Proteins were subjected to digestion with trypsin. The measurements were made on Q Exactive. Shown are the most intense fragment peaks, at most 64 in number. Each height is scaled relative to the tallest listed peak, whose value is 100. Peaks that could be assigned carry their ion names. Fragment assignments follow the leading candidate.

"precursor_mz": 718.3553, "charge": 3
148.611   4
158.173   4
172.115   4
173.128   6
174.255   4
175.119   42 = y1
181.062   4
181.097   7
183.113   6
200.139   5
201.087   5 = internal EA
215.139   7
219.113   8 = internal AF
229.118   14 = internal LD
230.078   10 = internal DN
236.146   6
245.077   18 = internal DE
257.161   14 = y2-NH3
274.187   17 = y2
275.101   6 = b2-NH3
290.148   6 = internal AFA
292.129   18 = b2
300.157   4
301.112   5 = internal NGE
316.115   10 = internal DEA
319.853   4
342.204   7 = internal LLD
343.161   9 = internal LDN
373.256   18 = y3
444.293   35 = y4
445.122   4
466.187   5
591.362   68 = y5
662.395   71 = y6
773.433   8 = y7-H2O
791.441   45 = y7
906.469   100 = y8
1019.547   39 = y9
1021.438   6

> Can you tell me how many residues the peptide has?
Number of residues: 19.

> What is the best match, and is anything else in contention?
YQNGESLDNLLDEAFAVVR
Probability correct: 99%

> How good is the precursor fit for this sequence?
Calc. m/z 718.3552, error +0.2 ppm.